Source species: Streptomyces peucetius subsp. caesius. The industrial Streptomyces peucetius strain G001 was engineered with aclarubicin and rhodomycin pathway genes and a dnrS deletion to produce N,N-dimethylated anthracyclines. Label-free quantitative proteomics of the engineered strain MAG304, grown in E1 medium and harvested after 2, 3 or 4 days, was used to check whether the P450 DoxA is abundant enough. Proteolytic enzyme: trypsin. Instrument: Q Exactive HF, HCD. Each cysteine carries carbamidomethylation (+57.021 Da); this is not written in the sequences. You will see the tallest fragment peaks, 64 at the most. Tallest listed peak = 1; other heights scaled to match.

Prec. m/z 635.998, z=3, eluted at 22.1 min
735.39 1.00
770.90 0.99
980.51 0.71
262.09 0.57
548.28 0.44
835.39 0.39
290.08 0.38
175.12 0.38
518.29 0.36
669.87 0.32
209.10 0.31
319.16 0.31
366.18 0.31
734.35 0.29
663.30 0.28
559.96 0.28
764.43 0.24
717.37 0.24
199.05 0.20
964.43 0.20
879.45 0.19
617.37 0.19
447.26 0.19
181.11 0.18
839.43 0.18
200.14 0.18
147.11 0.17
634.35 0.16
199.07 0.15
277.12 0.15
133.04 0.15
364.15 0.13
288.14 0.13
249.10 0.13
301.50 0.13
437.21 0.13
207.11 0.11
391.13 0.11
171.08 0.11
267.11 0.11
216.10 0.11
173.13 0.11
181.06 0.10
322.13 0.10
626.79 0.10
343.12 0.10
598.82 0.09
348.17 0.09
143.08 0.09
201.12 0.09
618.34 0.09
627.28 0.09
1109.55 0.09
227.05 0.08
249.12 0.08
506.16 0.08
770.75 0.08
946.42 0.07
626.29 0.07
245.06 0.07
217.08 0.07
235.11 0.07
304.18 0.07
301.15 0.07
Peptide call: VEHAMAAAQPVREQAAAR
Conf.: 90%
Mods: none
Molecular formula: C79H132N28O25S
Intensity explained: 30%
Backbone bonds with an ion: 7 of 17
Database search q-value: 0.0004
Measured neutral mass: 1904.972 Da
Fragment annotation: 175.12 [y1], 201.12 [a2], 348.17 [b3-H2O], 366.18 [b3], 437.21 [b4], 559.96 [y16³⁺], 598.82 [y11²⁺], 634.35 [y12²⁺], 669.87 [y13²⁺], 735.39 [y14²⁺], 770.90 [y15²⁺], 839.43 [y16²⁺]